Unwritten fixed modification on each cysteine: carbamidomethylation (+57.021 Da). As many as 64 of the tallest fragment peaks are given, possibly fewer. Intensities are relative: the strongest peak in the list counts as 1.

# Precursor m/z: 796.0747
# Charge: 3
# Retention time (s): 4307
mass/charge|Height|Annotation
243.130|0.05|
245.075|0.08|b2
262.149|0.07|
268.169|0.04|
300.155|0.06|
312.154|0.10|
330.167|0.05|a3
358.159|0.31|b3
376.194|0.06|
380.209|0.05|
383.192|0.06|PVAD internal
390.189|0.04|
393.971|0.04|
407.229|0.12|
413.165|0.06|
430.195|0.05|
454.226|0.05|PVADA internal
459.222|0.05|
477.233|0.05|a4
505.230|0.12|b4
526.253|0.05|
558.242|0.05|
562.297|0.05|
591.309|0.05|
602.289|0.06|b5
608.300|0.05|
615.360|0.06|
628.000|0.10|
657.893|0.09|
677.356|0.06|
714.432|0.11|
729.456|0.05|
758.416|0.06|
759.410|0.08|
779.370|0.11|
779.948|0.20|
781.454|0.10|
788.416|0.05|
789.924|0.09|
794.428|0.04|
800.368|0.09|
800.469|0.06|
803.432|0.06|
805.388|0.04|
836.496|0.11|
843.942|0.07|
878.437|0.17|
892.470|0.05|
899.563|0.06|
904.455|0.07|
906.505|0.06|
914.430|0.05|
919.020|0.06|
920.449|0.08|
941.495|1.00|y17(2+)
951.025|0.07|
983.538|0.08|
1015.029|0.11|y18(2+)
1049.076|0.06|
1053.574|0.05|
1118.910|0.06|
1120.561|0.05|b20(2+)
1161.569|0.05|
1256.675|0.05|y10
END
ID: EDLFPVADATAFFTDLHHVLK (confidence 90%)
Modified residues: none | Formula: C112H164N26O32 | Theoretical neutral mass: 2385.2005 Da | Error: +0.7 ppm | From protein: AMP deaminase (AMPD, O80452) | Location: 317-337 | Taxon: Arabidopsis thaliana | Order taken from the database: E1-D2, V6-A11, F12-L20

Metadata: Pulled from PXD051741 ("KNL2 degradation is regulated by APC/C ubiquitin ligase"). Sample organism: Arabidopsis thaliana. Sample conditions: extract: IgG bead affinity purification, in-gel tryptic digest. The digesting enzyme was trypsin. Acquired on maXis.